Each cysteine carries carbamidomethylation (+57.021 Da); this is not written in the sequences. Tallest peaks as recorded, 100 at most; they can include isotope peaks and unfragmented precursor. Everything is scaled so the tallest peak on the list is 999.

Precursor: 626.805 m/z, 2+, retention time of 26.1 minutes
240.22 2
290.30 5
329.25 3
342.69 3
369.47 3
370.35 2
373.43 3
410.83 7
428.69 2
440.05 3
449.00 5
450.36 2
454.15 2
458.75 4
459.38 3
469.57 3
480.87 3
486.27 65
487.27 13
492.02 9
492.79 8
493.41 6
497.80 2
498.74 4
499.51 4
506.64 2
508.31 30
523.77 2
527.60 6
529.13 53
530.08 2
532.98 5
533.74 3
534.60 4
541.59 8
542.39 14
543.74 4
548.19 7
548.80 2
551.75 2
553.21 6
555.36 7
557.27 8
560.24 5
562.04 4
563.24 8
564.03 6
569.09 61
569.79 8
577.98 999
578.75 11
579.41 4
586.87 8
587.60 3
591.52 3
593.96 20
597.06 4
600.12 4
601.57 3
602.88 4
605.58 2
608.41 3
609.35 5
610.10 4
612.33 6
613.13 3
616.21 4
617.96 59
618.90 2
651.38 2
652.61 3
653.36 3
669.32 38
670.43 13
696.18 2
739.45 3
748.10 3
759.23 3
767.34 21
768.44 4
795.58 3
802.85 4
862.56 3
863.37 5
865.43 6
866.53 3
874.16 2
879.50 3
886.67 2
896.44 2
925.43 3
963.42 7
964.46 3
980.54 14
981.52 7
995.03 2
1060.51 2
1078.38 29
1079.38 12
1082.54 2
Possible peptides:
- VASVSRS[Phospho]PVDR, uncertain, 40%
- VAS[Phospho]VSRSPVDR, outside chance, 10%
- VASVS[Phospho]RSPVDR, outside chance, 10%
Positional isomers that this scan does not fully resolve.
Measured neutral mass: 1251.595 Da
Fragment ions (top candidate): 577.98: parent-H3PO4++; 486.27: y4; 617.96: parent-H2O++; 669.32: b7-H3PO4; 1078.38: b10; 767.34: b7; 670.43: b7-H3PO4 isotope; 487.27: y4 isotope; 1079.38: b10 isotope; 768.44: b7 isotope

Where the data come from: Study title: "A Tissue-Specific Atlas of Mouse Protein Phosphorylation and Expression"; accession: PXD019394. Organism: Mus musculus. The sample: run type: fraction series; material: testis; extract: phosphopeptides, SCX-IMAC enrichment; fraction: 10. The protein sample was treated with trypsin for digestion. Instrument: LTQ Orbitrap (fragmentation by CID). MS2 resolution: low (0.5 m/z tolerance).